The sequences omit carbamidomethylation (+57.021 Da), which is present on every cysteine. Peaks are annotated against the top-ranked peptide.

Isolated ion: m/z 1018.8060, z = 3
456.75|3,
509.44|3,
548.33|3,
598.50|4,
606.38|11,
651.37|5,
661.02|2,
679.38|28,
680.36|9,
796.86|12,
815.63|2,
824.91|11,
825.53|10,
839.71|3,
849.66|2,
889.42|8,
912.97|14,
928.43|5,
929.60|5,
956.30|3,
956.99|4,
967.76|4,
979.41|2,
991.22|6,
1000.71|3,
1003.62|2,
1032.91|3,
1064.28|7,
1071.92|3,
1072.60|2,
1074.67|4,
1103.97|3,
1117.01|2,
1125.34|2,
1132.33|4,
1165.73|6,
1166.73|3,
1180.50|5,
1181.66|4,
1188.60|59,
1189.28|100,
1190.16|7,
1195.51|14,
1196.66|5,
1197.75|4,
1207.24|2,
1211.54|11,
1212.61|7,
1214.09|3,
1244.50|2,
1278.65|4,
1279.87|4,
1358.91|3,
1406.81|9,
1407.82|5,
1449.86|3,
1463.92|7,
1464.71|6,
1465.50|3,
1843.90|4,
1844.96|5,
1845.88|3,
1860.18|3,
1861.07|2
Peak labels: 815.63 = y9, 456.75 = y10^2, 1211.54 = y13, 606.38 = y13^2, 796.86 = y17^2, 824.91 = y18^2, 991.22 = y21^2, 1132.33 = y24^2, 1188.60 = y25^2, 679.38 = b8, 1074.67 = b12, 1278.65 = b14, 1406.81 = b15, 1463.92 = b16, 1843.90 = b20, 928.43 = b11-18, 680.36 = b8 13C, 1212.61 = y13 13C, 1407.82 = b15 13C
Peptide candidates:
- GLPGP[Oxidation]P[Oxidation]GAP[Oxidation]GPQGFQGPPGEP[Oxidation]GEPGGSGPMGPR 10%
- GLPGP[Oxidation]P[Oxidation]GAP[Oxidation]GPQGFQGPPGEPGEP[Oxidation]GGSGPMGPR 10%
- GLP[Oxidation]GPP[Oxidation]GAP[Oxidation]GPQGFQGP[Oxidation]PGEPGEPGGSGPMGPR 10%
- GLPGP[Oxidation]P[Oxidation]GAP[Oxidation]GPQGFQGPP[Oxidation]GEPGEPGGSGPMGPR 10%

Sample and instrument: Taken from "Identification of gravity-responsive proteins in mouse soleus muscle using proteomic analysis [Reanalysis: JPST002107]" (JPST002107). The sample originates from Mus musculus. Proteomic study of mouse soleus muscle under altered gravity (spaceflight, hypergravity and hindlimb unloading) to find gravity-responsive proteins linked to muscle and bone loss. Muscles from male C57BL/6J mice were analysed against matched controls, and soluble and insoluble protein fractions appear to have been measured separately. Conditions of this sample: strain: C57BL/6J; material: soleus muscle; treatment: hindlimb unloading. The peptides result from digestion with trypsin. Acquisition was done on LTQ Orbitrap Elite. Expect fragment mass errors of up to 0.5 m/z.